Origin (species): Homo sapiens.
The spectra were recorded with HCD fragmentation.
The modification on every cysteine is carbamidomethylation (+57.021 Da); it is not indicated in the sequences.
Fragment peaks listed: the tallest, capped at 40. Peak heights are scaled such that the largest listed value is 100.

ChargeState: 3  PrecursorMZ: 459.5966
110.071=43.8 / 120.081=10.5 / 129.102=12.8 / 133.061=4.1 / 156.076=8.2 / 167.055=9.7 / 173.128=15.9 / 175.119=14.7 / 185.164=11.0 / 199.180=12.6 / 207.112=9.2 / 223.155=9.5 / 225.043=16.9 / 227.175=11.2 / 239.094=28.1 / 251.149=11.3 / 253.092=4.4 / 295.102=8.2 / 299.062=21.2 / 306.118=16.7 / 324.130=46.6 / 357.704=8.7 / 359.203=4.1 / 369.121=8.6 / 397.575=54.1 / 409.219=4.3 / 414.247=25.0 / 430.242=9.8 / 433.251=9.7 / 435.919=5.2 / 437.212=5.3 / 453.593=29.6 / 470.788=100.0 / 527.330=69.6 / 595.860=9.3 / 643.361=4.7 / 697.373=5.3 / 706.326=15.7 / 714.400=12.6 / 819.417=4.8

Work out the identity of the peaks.
m/z 110.071: H immonium
m/z 175.119: y(1)
m/z 199.180: int II-CO
m/z 223.155: int HI-CO
m/z 227.175: int II
m/z 251.149: int HI
m/z 253.092: int DH
m/z 306.118: b(3)-H2O
m/z 324.130: b(3)
m/z 357.704: y(7)++
m/z 397.575: y(11)+++
m/z 409.219: a(4)
m/z 414.247: y(8)++
m/z 435.919: y(12)+++
m/z 437.212: b(4)
m/z 453.593: parent-H2O+++
m/z 470.788: y(9)++
m/z 527.330: y(10)++
m/z 595.860: y(11)++
m/z 643.361: y(6)
m/z 697.373: y(7)-NH3
m/z 714.400: y(7)

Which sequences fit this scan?
  ADHIIIATGGRPR (99%)